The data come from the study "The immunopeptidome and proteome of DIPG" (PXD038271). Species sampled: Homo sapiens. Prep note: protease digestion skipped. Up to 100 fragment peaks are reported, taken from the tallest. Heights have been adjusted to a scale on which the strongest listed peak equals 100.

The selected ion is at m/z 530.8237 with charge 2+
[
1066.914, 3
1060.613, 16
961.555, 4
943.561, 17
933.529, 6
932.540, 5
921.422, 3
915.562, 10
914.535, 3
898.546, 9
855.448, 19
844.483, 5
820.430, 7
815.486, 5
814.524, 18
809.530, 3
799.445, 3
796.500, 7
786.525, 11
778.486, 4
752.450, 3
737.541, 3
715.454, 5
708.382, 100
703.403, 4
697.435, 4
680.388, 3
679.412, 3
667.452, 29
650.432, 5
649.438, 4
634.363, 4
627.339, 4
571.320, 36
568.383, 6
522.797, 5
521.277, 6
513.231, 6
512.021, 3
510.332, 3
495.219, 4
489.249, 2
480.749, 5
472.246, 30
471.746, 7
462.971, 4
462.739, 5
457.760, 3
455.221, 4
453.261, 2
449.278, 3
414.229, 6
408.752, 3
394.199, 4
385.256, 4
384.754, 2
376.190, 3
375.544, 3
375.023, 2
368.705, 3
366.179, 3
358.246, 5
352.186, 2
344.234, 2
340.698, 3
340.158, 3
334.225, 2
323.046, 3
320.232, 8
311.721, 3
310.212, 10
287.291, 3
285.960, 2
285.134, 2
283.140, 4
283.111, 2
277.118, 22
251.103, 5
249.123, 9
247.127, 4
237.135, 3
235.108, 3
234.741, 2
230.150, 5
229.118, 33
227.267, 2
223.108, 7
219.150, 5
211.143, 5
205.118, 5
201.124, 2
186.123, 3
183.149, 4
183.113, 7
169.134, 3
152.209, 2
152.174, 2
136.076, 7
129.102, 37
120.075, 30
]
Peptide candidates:
  KTKPIVFEV (99%)
Mods: none | Elemental formula: C51H85N11O13 | Error: +0.0 ppm | Bonds covered: 7 of 8 | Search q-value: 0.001 | From protein: Kinesin-like protein KIF1B (KIF1B, O60333) | Protein positions: 1185-1193 | Protein's organism: Homo sapiens | Observed mass: 1059.633 Da
Marked peaks: b4-H2O(2+) = 219.150, y2-H2O = 229.118, b2 = 230.150, y2 = 247.127, internal PIV = 310.212, b6(2+) = 334.225, b3 = 358.246, y3-H2O = 376.190, y3 = 394.199, b5 = 568.383, b6-H2O = 649.438, b6-NH3 = 650.432, b6 = 667.452, y6 = 703.403, a7 = 786.525, b7-H2O = 796.500, b7 = 814.524, y8-H2O = 914.535, a8 = 915.562, y8 = 932.540, b8 = 943.561